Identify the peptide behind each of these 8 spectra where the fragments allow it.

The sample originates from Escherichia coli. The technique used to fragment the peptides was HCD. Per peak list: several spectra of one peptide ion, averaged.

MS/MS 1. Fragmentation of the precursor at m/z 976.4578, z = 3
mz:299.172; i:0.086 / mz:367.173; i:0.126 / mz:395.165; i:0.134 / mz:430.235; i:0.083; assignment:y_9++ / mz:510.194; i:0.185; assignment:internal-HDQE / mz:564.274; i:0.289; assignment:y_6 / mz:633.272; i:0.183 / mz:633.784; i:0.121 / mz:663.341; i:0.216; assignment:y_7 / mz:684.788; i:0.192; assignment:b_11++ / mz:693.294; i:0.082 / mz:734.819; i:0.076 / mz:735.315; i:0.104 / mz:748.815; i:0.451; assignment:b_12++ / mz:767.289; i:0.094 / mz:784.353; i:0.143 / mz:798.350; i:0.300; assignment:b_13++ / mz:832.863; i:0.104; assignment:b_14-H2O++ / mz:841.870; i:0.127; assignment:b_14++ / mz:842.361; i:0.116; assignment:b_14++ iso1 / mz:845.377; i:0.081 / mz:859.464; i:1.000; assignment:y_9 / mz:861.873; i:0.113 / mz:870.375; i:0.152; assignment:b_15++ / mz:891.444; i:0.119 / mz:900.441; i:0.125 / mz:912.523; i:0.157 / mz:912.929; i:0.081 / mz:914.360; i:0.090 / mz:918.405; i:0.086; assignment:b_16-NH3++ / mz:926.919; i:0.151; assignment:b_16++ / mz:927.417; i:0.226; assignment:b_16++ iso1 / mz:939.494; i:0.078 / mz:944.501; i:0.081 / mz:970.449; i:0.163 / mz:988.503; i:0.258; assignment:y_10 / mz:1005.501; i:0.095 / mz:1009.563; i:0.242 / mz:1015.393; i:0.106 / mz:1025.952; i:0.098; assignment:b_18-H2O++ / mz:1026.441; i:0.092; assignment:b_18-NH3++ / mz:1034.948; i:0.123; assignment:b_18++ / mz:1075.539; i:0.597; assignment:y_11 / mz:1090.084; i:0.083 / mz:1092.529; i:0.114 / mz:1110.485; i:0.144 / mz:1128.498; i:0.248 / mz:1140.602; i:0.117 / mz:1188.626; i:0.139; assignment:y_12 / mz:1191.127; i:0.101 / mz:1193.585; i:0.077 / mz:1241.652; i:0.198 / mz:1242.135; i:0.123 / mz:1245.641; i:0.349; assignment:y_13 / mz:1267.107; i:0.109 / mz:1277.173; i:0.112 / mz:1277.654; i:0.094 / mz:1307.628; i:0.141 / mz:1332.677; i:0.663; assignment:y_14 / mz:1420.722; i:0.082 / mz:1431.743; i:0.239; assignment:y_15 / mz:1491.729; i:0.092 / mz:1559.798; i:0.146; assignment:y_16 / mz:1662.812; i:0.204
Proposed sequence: EAHDQEFTIHC[+57.0215]QVSGLSEPVVGTGSSR (90%)

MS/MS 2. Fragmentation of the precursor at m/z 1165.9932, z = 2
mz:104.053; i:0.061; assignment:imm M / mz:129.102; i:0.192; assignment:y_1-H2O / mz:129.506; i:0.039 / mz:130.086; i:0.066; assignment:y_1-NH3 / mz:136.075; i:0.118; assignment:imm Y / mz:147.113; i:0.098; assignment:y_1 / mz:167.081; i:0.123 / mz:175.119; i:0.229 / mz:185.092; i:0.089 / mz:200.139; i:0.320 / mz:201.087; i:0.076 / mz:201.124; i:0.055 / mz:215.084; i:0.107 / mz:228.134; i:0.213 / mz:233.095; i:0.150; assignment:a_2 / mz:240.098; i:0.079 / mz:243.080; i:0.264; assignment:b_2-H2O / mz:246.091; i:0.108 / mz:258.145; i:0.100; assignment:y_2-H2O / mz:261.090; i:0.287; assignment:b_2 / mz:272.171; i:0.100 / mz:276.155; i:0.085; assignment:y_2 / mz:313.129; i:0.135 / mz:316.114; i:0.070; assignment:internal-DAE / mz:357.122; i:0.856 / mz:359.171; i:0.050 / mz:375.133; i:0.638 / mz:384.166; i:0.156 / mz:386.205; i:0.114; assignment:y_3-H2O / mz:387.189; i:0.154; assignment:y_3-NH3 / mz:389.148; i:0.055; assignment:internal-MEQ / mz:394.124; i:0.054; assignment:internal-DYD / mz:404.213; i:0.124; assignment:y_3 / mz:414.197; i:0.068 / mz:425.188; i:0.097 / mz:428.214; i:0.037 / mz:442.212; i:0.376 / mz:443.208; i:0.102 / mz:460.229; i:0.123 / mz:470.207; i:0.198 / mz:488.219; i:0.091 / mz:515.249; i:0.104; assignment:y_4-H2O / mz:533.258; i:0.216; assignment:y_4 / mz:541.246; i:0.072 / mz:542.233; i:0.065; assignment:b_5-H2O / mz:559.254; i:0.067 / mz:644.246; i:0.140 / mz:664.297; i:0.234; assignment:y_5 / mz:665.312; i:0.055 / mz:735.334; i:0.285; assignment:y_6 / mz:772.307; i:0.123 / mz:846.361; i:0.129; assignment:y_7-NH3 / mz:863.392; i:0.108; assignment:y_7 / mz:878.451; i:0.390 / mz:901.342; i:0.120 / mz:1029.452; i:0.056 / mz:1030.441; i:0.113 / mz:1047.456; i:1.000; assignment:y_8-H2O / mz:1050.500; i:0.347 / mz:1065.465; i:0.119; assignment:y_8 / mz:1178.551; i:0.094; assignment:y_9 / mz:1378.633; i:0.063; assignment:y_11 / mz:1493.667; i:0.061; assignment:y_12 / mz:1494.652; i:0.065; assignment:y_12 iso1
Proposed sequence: EMN[+0.9840]IADYDAELW[+15.9949]QAMEQEK (99%)

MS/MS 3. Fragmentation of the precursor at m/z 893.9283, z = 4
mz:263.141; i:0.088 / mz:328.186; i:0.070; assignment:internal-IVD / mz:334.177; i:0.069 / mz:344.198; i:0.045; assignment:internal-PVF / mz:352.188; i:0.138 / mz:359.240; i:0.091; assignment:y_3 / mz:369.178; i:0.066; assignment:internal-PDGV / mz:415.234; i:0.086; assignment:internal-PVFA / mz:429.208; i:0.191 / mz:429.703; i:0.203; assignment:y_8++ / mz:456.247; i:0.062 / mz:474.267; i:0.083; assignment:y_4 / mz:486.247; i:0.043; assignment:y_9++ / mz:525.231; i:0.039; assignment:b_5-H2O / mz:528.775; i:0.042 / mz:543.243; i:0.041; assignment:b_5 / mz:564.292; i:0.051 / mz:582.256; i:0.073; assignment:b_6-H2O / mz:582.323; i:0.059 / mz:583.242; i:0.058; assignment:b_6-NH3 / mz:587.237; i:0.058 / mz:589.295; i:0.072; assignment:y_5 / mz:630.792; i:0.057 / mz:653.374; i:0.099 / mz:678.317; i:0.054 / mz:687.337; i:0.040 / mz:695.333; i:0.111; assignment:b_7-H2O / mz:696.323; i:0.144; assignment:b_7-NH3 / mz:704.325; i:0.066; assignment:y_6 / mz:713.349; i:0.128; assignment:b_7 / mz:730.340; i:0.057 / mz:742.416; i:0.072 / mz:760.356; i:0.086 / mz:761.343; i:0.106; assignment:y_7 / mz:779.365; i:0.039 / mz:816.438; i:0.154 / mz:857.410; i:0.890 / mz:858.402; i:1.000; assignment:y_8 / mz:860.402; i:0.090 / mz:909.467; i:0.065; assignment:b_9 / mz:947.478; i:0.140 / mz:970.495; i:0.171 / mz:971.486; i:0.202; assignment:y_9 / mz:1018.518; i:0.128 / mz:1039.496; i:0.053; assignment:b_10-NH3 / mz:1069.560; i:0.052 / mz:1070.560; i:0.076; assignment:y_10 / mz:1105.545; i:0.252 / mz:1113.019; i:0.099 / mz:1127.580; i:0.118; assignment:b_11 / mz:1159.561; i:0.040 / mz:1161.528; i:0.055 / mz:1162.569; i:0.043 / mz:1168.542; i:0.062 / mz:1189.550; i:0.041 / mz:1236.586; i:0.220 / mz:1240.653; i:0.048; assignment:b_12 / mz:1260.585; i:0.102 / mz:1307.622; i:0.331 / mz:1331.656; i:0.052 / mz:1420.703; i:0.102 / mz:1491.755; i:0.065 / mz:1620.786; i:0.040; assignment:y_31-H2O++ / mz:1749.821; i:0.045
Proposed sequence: EANN[+0.9840]LGIPVFAIVDTN[+0.9840]SDPDGVDFVIPGN[+0.9840]DDAIR (45%); or EAN[+0.9840]NLGIPVFAIVDTN[+0.9840]SDPDGVDFVIPGN[+0.9840]DDAIR (40%)
The fragments leave the site open.

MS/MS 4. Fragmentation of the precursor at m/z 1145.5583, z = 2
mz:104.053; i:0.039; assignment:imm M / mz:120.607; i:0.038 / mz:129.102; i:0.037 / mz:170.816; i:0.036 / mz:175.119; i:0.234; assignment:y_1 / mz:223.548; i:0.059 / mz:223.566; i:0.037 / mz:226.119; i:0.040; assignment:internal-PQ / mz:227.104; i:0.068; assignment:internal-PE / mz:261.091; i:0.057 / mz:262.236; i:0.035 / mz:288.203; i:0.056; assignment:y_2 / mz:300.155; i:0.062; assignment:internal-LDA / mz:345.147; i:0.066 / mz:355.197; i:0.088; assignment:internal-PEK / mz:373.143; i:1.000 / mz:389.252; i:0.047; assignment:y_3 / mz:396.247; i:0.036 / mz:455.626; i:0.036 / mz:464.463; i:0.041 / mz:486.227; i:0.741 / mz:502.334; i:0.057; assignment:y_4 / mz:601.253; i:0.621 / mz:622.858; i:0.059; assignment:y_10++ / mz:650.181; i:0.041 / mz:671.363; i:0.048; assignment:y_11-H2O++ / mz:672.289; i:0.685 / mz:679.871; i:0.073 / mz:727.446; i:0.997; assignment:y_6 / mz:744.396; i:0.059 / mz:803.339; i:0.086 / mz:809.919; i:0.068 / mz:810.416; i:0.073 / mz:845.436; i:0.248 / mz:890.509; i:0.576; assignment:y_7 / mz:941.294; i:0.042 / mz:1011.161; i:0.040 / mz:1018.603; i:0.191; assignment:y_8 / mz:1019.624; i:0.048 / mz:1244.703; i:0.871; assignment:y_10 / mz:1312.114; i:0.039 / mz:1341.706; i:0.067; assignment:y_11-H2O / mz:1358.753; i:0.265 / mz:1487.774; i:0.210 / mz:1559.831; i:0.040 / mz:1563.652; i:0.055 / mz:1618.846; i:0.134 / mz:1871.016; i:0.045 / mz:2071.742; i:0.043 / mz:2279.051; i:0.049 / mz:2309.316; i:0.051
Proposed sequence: E[-18.0106]MLLDAM[+15.9949]EN[+0.9840]PEKYPQLTIR (85%); or E[-18.0106]M[+15.9949]LLDAMEN[+0.9840]PEKYPQLTIR (5%)
The fragments leave the site open.

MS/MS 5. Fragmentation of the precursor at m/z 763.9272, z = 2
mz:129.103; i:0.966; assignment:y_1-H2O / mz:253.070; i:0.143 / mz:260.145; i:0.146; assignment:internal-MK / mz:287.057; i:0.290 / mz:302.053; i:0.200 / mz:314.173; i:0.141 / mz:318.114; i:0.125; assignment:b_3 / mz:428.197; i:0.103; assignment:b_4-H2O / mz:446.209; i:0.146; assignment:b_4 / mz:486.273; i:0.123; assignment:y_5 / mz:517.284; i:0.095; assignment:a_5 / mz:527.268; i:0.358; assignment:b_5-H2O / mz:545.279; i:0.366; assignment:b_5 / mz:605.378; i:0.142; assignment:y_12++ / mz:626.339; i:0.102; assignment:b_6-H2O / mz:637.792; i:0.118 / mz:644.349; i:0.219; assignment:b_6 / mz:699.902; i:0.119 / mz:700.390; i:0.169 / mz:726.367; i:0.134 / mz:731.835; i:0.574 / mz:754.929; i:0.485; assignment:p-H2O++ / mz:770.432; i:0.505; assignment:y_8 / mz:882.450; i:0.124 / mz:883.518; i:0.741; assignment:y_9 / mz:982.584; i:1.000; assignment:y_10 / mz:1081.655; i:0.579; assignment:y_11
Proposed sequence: EGMKVVIAGRPNAGK (90%)

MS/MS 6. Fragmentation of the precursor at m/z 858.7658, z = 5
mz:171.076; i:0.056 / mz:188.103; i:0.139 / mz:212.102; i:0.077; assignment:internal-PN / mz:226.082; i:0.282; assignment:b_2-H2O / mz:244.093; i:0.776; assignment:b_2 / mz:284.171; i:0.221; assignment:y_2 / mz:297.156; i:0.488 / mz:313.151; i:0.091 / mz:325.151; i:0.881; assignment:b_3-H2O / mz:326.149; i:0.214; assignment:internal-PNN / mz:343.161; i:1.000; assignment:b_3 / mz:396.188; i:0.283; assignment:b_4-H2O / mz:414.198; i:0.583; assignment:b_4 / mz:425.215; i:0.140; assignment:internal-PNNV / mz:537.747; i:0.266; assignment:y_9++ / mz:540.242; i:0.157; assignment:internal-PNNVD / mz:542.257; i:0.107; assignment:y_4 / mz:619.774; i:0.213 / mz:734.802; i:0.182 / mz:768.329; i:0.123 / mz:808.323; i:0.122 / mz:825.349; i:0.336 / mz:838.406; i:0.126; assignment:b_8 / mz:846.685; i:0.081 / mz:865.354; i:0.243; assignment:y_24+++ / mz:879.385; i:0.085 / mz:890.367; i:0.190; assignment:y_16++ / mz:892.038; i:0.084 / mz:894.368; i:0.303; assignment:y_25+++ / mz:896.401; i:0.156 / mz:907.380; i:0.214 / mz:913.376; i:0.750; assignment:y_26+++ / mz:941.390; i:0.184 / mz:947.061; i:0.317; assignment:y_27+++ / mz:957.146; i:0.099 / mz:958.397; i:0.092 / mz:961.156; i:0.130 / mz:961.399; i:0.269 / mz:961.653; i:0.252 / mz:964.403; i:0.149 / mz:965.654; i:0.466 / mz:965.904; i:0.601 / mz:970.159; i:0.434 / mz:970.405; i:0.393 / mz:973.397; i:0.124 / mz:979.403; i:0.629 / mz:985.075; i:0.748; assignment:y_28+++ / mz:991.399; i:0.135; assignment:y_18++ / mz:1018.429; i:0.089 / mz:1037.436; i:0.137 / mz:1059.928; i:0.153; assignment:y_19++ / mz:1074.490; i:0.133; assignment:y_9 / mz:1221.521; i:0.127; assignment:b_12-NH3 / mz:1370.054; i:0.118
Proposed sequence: ENVAPNNVDNNGVNTGSGGTM[+15.9949]LHSDGSSMNNDGMTKDEEHK (90%)

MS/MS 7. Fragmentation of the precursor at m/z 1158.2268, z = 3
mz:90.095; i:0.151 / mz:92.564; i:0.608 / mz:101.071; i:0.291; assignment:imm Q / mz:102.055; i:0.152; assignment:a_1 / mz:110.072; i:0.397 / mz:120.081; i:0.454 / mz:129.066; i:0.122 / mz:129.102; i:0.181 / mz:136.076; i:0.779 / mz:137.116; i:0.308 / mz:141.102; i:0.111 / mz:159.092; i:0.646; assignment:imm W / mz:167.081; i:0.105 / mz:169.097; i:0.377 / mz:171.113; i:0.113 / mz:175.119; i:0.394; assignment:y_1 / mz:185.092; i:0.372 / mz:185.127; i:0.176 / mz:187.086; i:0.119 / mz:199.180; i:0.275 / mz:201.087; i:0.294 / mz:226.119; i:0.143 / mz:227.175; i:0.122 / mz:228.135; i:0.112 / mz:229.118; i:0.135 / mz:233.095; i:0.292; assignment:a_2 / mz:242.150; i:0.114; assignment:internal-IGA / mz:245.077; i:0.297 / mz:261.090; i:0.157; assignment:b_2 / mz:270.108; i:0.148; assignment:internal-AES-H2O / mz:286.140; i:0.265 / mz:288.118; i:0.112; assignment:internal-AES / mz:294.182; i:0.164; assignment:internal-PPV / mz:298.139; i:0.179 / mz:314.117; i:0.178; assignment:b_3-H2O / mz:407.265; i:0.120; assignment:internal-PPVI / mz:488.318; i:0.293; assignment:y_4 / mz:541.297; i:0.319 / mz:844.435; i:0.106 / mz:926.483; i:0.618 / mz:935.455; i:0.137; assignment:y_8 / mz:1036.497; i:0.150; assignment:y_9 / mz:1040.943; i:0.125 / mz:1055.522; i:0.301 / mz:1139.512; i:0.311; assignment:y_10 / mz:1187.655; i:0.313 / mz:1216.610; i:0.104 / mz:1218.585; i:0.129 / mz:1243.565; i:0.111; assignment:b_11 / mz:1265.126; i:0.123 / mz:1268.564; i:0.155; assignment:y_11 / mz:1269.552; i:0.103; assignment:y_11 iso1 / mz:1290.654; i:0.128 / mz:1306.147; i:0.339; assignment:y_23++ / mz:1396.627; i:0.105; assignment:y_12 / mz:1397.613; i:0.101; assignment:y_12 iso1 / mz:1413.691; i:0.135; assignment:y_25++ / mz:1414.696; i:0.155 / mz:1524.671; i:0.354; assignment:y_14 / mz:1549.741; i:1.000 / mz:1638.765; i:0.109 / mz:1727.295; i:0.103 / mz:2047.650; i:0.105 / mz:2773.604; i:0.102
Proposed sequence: EMAESVTNPQRPPVIWIGAQECTGC[+57.0215]TESLLR (90%)

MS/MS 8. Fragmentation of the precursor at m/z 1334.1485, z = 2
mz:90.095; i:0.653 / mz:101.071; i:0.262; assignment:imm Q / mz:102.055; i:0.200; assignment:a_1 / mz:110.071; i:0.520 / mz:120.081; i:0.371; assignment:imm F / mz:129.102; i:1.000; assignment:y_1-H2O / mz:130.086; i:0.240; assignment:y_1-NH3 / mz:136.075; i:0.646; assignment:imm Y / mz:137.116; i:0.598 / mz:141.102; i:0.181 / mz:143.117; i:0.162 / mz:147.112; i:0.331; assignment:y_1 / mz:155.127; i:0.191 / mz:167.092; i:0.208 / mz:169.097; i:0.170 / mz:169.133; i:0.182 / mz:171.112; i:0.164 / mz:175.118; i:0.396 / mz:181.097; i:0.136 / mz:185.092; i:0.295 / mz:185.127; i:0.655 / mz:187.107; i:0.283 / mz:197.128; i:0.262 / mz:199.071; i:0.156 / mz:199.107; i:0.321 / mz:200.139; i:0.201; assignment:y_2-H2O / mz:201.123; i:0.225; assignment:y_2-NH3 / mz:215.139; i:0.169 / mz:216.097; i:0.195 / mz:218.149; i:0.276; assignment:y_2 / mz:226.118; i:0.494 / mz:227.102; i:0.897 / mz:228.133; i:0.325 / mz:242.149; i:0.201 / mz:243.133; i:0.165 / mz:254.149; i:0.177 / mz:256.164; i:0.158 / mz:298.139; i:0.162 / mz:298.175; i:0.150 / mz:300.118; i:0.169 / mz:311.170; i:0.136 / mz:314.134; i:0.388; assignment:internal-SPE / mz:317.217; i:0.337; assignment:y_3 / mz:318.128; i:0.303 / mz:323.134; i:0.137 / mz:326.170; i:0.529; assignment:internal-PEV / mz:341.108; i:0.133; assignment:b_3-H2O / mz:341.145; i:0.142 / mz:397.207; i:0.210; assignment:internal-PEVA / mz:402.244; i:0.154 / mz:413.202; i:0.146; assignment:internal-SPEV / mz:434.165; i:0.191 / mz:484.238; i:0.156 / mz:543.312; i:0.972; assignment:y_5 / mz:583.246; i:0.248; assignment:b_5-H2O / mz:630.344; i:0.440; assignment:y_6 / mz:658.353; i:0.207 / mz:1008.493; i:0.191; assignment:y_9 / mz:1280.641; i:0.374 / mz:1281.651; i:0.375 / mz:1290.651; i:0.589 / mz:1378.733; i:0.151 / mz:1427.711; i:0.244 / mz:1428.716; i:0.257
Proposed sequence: EDNKNAENVKEFLQSYQSPEVAK (90%)